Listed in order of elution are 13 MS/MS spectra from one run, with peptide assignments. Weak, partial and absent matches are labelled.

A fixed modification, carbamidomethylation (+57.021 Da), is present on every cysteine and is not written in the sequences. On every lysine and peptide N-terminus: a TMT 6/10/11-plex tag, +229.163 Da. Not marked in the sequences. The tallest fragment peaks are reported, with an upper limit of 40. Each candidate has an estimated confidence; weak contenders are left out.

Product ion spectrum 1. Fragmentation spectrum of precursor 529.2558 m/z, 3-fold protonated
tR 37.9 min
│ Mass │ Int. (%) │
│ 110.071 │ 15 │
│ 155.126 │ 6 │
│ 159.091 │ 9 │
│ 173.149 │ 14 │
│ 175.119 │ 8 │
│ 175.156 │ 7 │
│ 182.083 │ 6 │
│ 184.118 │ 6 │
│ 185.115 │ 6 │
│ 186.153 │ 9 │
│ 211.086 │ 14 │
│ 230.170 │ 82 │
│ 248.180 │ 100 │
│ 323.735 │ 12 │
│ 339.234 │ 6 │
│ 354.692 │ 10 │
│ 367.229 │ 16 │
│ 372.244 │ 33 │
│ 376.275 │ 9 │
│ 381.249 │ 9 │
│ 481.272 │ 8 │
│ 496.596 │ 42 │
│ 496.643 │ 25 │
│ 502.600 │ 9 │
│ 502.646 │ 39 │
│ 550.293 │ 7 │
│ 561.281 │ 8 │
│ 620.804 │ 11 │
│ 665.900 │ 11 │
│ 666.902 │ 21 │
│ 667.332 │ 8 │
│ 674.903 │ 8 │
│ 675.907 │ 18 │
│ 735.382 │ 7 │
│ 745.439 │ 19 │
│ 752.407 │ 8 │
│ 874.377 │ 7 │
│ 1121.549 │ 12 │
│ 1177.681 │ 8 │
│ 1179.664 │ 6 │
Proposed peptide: unidentified

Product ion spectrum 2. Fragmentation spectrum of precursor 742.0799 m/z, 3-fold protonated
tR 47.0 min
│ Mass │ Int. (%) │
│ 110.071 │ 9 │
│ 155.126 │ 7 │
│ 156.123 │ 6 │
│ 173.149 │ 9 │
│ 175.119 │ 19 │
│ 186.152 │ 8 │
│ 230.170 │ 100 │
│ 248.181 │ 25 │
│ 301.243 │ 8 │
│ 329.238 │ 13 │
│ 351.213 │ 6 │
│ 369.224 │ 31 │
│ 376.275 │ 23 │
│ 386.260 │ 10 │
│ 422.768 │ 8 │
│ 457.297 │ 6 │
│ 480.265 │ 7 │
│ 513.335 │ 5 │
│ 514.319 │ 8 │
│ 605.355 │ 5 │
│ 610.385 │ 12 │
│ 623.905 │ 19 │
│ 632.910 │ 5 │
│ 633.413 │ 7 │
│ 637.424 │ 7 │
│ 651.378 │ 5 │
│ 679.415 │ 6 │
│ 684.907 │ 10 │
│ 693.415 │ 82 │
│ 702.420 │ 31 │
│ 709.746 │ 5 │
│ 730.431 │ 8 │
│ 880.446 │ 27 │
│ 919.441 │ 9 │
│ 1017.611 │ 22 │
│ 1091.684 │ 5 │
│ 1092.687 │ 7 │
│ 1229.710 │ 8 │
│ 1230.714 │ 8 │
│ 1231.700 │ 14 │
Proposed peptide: VGAGHGGDPKLS(ph)PHK
Conf.: 99%
Mods: phosphorylation on S12
From protein: Immortalization up-regulated protein (IMUP, Q9GZP8)
Peak annotations: 110.071: imm H | 230.170: intact tag | 301.243: a1 | 329.238: b1 | 376.275: y1 | 386.260: b2 | 457.297: b3 | 513.335: y2 | 514.319: b4 | 610.385: y3 | 623.905: y7-H3PO4^2 | 651.378: b5 | 679.415: y4-H3PO4 | 880.446: b8 | 1229.710: y6-H2O | 1230.714: y6-H2O iso1

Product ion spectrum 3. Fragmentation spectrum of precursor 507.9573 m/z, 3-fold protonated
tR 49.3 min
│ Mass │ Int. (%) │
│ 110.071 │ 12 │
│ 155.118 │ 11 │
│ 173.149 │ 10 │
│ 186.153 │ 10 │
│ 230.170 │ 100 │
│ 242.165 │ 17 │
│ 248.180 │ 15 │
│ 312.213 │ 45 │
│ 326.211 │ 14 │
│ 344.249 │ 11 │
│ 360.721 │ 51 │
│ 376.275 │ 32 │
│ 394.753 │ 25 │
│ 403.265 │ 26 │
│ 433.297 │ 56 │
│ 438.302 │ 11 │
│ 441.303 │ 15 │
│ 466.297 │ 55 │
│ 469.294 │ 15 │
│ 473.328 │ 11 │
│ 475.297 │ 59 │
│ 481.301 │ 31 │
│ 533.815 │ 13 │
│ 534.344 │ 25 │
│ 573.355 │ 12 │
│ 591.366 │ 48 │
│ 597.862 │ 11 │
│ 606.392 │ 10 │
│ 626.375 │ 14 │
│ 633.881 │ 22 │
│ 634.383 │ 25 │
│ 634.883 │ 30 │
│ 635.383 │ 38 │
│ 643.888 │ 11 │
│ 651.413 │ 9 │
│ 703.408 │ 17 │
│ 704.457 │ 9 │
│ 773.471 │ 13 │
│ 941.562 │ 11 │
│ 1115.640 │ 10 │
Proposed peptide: PRPAS(ph)LGTGK
Conf.: 99%
Mods: phosphorylation on S5
From protein: Specifically androgen-regulated gene protein (SARG, Q9BW04)
Peak annotations: 230.170: intact tag | 242.165: b2^2 | 326.211: b4^2 | 360.721: b5-H3PO4^2 | 376.275: y1 | 433.297: y2 | 466.297: b2-NH3 | 475.297: precursor-H3PO4^3 | 534.344: y3 | 573.355: y4-H2O | 591.366: y4 | 634.383: b4-NH3 | 651.413: b4 | 773.471: y6-H3PO4 | 941.562: y8-H3PO4

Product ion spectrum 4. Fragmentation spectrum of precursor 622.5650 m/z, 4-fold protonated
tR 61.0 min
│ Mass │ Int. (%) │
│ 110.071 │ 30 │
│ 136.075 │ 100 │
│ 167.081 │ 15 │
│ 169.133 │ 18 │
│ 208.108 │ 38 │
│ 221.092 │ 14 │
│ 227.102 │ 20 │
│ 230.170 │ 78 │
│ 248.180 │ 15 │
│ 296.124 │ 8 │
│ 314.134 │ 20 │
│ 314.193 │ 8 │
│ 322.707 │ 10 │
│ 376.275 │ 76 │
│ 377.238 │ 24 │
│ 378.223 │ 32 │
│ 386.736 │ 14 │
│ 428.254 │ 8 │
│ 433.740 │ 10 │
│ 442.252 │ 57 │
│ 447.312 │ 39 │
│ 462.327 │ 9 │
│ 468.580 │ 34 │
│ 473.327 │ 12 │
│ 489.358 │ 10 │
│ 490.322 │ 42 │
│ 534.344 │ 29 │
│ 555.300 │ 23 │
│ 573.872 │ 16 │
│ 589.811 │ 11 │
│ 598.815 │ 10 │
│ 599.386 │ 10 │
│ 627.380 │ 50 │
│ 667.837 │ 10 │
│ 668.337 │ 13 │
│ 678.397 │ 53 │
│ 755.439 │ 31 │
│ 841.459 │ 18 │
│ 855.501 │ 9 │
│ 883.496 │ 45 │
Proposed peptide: FIHQQPQSSS(ph)PVYGSSAK at M+1
Conf.: 45%
Could also be: FIHQQPQ(deam)S(ph)SSPVYGSSAK (25%); FIHQQPQSS(ph)SPVYGSSAK at M+1 (15%); FIHQQPQS(ph)SSPVYGSSAK at M+1 (10%)
From protein: Paxillin (PXN, P49023)
Peak annotations (top candidate): 110.071: imm H | 136.075: imm Y | 221.092: internal YG | 230.170: intact tag | 314.193: b3^2 | 376.275: y1 | 377.238: b1 | 378.223: b4^2 | 433.740: b5-NH3^2 | 442.252: b5^2 | 447.312: y2 | 462.327: a2 | 490.322: b2 | 534.344: y3 | 589.811: b8-NH3^2 | 599.386: a3 | 627.380: b3 | 678.397: y5 | 755.439: b4 | 841.459: y6 | 855.501: a5 | 883.496: b5

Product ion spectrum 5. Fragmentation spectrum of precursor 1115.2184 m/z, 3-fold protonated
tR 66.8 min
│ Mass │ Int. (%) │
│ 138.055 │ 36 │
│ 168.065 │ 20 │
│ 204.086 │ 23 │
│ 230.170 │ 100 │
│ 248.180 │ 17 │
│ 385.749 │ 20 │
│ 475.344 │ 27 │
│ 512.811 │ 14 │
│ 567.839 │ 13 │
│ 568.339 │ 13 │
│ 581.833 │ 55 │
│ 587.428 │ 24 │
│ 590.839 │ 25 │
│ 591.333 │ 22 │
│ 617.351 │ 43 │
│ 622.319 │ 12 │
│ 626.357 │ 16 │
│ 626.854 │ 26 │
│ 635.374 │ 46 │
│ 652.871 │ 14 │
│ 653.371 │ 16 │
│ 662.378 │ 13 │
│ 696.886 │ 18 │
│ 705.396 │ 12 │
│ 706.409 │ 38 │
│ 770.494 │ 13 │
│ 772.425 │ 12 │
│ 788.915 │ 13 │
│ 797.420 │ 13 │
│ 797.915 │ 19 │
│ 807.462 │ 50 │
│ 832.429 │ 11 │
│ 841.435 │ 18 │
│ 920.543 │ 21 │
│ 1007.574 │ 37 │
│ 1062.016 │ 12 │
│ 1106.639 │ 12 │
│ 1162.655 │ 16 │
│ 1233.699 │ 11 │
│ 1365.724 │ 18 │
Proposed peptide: KGGS(ph)YTQAASSDSAQGSDVSLTACKV at M+1
Conf.: 95%
Mods: phosphorylation on S4
From protein: HLA class I histocompatibility antigen, A alpha chain (HLA-A, P04439)
Peak annotations: 230.170: intact tag | 385.749: b4-H3PO4^2 | 475.344: y2 | 581.833: b7-H3PO4^2 | 587.428: b1 | 617.351: b8-H3PO4^2 | 635.374: y3 | 652.871: b9-H3PO4^2 | 653.371: b9-H3PO4^2 iso1 | 706.409: y4 | 770.494: b4-H3PO4 | 797.420: b12-H3PO4^2 | 797.915: b12-H3PO4^2 iso1 | 807.462: y5 | 920.543: y6 | 1007.574: y7 | 1106.639: y8 | 1162.655: b7-H3PO4 | 1233.699: b8-H3PO4 | 1365.724: y11

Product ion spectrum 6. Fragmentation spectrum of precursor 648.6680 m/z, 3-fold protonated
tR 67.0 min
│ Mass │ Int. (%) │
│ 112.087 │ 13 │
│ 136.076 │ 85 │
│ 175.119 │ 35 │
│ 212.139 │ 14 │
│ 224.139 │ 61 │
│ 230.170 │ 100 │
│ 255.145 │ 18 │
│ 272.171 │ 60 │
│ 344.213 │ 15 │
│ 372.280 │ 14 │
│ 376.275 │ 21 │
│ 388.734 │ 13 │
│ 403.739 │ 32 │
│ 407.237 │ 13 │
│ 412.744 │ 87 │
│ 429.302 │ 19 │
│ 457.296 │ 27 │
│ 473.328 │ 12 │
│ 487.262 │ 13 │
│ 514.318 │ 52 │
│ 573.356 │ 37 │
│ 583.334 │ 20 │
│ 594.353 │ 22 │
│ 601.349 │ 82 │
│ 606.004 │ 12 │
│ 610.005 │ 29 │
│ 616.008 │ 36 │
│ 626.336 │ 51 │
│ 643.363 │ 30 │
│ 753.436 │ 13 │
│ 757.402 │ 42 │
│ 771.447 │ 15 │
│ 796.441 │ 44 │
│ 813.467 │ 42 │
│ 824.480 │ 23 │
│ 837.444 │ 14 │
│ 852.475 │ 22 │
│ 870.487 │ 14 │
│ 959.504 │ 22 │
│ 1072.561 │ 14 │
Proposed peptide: GGLGSSS(ph)LYGLGASRPR
Conf.: 70%
Could also be: GGLGSS(ph)SLYGLGASRPR (30%)
From protein: Keratin, type II cytoskeletal 7 (KRT7, P08729)
Peak annotations (top candidate): 112.087: imm R-NH3 | 136.076: imm Y | 175.119: y1 | 230.170: intact tag | 255.145: y2-NH3 | 272.171: y2 | 344.213: b2 | 407.237: y8^2 | 429.302: a3 | 457.296: b3 | 514.318: b4 | 573.356: a5 | 583.334: b5-H2O | 601.349: b5 | 616.008: precursor-H3PO4^3 | 626.336: y6-NH3 | 643.363: y6 | 757.402: b7-H3PO4 | 796.441: y8-NH3 | 813.467: y8 | 870.487: b8-H3PO4 | 959.504: y9-NH3

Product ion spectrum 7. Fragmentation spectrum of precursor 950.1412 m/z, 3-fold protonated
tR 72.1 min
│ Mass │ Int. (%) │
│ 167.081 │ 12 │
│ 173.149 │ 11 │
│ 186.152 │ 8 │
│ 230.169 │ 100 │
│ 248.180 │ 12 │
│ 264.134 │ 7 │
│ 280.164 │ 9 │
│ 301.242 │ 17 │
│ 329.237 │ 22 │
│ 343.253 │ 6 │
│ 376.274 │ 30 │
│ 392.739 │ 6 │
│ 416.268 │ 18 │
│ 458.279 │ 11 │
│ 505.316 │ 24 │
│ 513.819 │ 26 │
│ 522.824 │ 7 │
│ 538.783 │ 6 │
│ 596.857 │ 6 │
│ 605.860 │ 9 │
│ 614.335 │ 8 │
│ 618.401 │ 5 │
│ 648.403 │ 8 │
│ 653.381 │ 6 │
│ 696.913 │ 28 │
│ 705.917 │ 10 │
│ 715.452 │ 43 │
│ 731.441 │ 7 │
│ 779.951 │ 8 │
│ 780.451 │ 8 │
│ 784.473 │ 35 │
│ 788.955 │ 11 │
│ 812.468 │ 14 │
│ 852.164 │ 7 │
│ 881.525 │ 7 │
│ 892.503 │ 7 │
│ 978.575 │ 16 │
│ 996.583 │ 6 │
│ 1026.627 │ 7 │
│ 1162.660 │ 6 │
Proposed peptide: VSPSKS(ph)PSLS(ph)PSPPS(ph)PLEK
Conf.: 40%
Could also be: VSPSKS(ph)PSLSPS(ph)PPS(ph)PLEK (35%); VSPS(ph)KSPSLS(ph)PSPPS(ph)PLEK (5%); VSPS(ph)KSPSLSPS(ph)PPS(ph)PLEK (5%)
From protein: Microtubule-associated protein 1B (MAP1B, P46821)
Peak annotations (top candidate): 230.169: intact tag | 301.242: a1 | 329.237: b1 | 376.274: y1 | 392.739: y5-H3PO4^2 | 416.268: b2 | 505.316: y2 | 513.819: b6-H3PO4^2 | 538.783: y7^2 | 605.860: b8-H3PO4^2 | 618.401: y3 | 715.452: y4 | 784.473: y5-H3PO4 | 881.525: y6-H3PO4 | 978.575: y7-H3PO4 | 1026.627: b6-H3PO4 | 1162.660: y9-H3PO4

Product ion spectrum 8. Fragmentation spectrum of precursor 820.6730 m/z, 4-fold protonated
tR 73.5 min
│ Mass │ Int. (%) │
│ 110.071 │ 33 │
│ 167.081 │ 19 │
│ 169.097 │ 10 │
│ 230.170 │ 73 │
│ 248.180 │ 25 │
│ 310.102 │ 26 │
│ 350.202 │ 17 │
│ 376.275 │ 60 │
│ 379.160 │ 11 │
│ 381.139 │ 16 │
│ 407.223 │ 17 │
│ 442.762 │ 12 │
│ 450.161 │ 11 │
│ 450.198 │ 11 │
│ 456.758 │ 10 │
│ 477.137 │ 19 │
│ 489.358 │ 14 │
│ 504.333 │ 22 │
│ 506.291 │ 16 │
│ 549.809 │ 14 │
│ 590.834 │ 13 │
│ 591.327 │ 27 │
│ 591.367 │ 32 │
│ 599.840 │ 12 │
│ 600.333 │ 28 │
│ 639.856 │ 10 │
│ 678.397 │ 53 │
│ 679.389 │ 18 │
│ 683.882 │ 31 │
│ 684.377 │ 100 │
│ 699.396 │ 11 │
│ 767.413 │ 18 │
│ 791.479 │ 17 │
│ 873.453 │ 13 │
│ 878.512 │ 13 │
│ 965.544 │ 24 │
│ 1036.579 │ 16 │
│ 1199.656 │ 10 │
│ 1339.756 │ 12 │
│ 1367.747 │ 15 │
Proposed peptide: RTPN(deam)NVVSTPAPS(ph)PDASQLASSLSSQK at M+1
Conf.: 90%
Mods: deamidation on N4 and phosphorylation on S13
From protein: LIM domain only protein 7 (LMO7, Q8WWI1)
Peak annotations: 169.097: internal PA | 230.170: intact tag | 350.202: b4^2 | 376.275: y1 | 407.223: b5^2 | 456.758: b6^2 | 477.137: internal PS(ph)PD | 504.333: y2 | 506.291: b7^2 | 549.809: b8^2 | 591.327: b9-H2O^2 | 591.367: y3 | 600.333: b9^2 | 639.856: b10-H2O^2 | 678.397: y4 | 684.377: b11^2 | 699.396: b4 | 767.413: b13-H3PO4^2 | 791.479: y5 | 873.453: b15-H3PO4^2 | 878.512: y6 | 965.544: y7 | 1036.579: y8 | 1199.656: b9 | 1339.756: a11 | 1367.747: b11

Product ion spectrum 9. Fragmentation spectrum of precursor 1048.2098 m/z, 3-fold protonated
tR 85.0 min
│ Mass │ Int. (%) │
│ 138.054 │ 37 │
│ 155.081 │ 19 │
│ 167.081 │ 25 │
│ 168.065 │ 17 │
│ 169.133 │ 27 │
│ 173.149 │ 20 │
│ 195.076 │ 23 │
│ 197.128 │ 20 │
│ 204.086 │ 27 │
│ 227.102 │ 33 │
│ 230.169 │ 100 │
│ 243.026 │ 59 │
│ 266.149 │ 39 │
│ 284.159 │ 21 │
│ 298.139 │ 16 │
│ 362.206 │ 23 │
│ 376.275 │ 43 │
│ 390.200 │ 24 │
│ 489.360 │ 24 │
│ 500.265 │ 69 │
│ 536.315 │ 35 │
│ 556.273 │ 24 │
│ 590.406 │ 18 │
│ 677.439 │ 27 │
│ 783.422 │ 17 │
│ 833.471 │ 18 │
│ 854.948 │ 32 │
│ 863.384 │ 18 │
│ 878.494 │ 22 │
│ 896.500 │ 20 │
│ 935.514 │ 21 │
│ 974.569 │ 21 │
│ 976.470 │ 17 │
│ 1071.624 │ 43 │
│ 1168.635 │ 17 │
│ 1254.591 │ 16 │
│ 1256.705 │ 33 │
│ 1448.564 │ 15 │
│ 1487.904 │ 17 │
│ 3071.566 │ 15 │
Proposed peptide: SNS(ph)PPALGPEACPVSLPSPPEASTLK at M+1
Conf.: 80%
Could also be: S(ph)NSPPALGPEACPVSLPSPPEASTLK at M+1 (10%)
From protein: Sharpin (SHARPIN, Q9H0F6)
Peak annotations (top candidate): 230.169: intact tag | 266.149: internal PPA | 284.159: internal PVS | 298.139: internal PEA | 376.275: y1 | 489.360: y2 | 500.265: b3-H3PO4 | 536.315: y8^2 | 590.406: y3 | 677.439: y4 | 863.384: b6 | 878.494: b7-H3PO4 | 935.514: b8-H3PO4 | 974.569: y7 | 976.470: b7 | 1071.624: y8

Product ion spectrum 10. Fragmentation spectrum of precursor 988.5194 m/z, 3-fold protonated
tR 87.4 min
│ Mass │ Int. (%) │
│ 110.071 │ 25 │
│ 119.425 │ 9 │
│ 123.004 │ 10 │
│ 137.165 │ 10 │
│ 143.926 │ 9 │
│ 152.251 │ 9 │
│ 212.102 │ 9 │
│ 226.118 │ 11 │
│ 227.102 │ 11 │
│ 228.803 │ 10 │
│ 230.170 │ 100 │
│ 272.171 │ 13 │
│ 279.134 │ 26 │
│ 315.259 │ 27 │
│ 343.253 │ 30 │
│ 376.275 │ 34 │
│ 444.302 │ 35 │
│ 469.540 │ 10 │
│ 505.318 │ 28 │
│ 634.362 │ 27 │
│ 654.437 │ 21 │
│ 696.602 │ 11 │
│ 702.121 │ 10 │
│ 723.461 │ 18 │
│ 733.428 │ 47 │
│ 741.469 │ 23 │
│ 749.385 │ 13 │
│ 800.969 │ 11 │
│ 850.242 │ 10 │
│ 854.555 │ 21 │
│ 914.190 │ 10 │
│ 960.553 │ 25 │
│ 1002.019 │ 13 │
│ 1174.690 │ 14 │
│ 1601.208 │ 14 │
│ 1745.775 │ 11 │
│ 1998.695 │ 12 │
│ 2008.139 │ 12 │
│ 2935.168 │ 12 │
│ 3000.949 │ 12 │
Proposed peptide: ITPLSLQTQGSS(ph)HETLNIVEEK at M+1
Conf.: 35%
Could also be: ITPLSLQT(ph)QGSSHETLNIVEEK at M+1 (30%); ITPLSLQTQGS(ph)SHETLNIVEEK at M+1 (30%)
From protein: Band 4.1-like protein 2 (EPB41L2, O43491)
Peak annotations (top candidate): 110.071: imm H | 230.170: intact tag | 315.259: a1 | 343.253: b1 | 376.275: y1 | 444.302: b2 | 505.318: y2 | 634.362: y3 | 654.437: b4 | 723.461: b5-H2O | 733.428: y4 | 741.469: b5 | 854.555: b6 | 960.553: y6 | 1174.690: y8

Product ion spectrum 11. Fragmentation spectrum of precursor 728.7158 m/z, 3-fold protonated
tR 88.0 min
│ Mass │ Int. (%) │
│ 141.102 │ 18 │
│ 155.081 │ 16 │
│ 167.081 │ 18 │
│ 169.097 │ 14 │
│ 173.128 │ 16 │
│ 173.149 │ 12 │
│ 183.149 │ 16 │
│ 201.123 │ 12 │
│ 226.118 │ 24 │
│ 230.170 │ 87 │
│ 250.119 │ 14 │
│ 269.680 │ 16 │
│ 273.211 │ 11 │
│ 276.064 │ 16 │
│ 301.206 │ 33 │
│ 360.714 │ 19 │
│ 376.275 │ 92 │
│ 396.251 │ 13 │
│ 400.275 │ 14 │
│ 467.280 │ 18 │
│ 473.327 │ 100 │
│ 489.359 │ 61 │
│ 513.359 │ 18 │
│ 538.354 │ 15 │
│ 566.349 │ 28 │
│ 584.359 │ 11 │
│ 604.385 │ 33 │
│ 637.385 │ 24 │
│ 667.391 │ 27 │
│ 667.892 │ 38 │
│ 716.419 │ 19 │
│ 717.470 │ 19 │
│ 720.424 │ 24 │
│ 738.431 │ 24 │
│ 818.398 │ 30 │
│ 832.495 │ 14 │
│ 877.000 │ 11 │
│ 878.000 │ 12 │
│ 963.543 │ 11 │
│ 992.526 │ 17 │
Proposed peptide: APSVATVGS(ph)ICDLN(deam)LK
Conf.: 65%
Could also be: other (35%)
Peak annotations: 230.170: intact tag | 273.211: a1 | 301.206: b1 | 376.275: y1 | 467.280: b3-H2O | 489.359: y2 | 566.349: b4-H2O | 584.359: b4 | 604.385: y3 | 637.385: b5-H2O | 717.470: y4 | 738.431: b6-H2O | 832.495: y5 | 992.526: y6

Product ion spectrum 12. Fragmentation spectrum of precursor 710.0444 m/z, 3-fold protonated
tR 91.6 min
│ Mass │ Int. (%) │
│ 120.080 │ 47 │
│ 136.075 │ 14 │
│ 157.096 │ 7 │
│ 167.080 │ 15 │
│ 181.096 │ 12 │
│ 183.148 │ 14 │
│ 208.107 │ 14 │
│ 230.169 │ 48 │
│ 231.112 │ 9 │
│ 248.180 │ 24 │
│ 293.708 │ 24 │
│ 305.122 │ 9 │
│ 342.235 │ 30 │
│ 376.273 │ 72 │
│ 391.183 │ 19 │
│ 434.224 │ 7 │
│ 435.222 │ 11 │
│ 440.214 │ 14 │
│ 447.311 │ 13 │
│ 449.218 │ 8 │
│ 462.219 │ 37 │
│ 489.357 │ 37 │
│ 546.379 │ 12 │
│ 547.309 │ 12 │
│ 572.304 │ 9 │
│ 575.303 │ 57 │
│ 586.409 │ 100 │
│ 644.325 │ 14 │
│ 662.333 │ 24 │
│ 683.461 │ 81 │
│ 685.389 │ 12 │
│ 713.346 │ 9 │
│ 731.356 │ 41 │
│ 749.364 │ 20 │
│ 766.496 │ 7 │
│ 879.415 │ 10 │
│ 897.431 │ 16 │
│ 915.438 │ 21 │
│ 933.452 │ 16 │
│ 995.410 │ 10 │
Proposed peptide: CALSSPSLAFT(ph)PPIK at M+1
Conf.: 35%
Could also be: CALSS(ph)PSLAFTPPIK at M+1 (15%); other (50%)
Peak annotations (top candidate): 120.080: imm F | 230.169: intact tag | 293.708: y3^2 | 342.235: y4^2 | 376.273: y1 | 489.357: y2 | 586.409: y3 | 683.461: y4 | 766.496: y5-H3PO4

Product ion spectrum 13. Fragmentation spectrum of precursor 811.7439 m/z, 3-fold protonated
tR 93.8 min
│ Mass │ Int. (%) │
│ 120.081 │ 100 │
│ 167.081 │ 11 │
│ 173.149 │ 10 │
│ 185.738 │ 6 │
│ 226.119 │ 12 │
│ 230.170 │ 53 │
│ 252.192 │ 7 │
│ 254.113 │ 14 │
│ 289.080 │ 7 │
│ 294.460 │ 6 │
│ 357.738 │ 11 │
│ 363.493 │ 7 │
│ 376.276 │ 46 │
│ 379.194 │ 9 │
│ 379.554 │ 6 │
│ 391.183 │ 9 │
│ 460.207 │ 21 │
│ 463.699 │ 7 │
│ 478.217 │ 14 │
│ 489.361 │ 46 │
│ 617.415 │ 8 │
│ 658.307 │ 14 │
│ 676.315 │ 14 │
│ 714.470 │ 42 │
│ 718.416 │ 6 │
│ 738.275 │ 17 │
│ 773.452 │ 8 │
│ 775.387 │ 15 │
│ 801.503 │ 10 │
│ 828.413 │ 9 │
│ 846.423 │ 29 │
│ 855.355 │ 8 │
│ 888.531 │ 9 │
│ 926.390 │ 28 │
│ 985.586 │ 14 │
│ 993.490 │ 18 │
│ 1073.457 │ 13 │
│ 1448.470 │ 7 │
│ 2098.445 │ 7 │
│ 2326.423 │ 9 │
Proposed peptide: CSPT(ph)VAFVEFPSSPQLK at M+1
Conf.: 60%
Could also be: CS(ph)PTVAFVEFPSSPQLK at M+1 (30%)
From protein: LIM and calponin homology domains-containing protein 1 (LIMCH1, Q9UPQ0)
Peak annotations (top candidate): 120.081: imm F | 226.119: internal PQ | 230.170: intact tag | 357.738: y4^2 | 376.276: y1 | 489.361: y2 | 617.415: y3 | 714.470: y4 | 801.503: y5 | 888.531: y6 | 985.586: y7

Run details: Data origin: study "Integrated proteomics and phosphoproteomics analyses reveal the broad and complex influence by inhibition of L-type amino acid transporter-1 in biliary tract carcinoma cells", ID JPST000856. Sample organism: Homo sapiens. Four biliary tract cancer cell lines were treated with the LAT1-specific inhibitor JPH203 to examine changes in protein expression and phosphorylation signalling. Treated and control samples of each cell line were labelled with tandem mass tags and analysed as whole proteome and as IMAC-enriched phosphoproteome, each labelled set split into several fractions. Sample conditions: strain: HuCCT1; material: biliary tract cancer cells; extract: IMAC phosphopeptide enrichment. Peptides were produced with trypsin as the protease. The experiment used Q Exactive as its mass spectrometer.